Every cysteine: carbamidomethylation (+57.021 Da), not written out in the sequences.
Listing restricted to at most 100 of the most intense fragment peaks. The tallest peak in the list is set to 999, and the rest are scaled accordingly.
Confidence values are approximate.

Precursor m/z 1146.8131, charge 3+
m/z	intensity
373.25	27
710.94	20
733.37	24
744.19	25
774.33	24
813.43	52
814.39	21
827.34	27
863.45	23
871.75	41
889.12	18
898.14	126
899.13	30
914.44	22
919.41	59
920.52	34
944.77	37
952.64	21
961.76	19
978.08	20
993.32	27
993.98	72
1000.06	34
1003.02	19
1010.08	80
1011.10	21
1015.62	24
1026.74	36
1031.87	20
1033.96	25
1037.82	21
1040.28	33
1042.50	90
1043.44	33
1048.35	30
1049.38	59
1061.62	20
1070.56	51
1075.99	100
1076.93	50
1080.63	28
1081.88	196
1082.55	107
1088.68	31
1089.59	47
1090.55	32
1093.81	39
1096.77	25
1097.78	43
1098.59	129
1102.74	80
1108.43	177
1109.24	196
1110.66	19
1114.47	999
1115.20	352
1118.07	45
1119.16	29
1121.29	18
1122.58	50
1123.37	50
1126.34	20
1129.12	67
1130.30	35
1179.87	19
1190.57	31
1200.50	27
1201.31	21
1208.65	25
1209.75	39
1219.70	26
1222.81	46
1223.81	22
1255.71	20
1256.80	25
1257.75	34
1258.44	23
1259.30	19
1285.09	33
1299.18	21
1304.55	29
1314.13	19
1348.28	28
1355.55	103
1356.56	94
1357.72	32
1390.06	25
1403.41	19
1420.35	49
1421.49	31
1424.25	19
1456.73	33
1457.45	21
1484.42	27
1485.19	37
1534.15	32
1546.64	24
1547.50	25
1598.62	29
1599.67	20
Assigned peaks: 373.25 [y3], 813.43 [y7], 914.44 [y8], 1258.44 [y11], 1355.55 [y12], 1598.62 [y14], 898.14 [y16²⁺], 1010.08 [y18²⁺], 1200.50 [y21²⁺], 744.19 [b6], 1042.50 [b17²⁺], 1208.65 [y22-H3PO4²⁺], 827.34 [b7-H3PO4], 1546.64 [b13-H3PO4], 993.32 [b17-H3PO4²⁺], 1081.88 [b18-H2O²⁺], 1098.59 [b19-H3PO4²⁺ or b28³⁺], 1114.47 [prec-H3PO4³⁺], 814.39 [y7 iso1], 1259.30 [y11 iso1], 1356.56 [y12 iso1], 1599.67 [y14 iso1]
Top hit: TEDERIT(+79.97)NHEDGS(+79.97)PVNEPNETTPLTEPEK
Confidence: about even, 55%
Next best: T(+79.97)EDERITNHEDGS(+79.97)PVNEPNETTPLTEPEK - about even, 45%
Protein: Neural cell adhesion molecule 2 (Ncam2, O35136) | Precursor neutral mass: 3437.417 Da

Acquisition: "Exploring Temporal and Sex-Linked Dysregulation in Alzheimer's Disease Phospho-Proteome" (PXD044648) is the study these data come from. Sample source (organism): Mus musculus. Proteins were proteolysed with trypsin. Mass spectrometer: LTQ Orbitrap Elite. Fragmentation method: CID. MS2 resolution: low (0.5 m/z tolerance).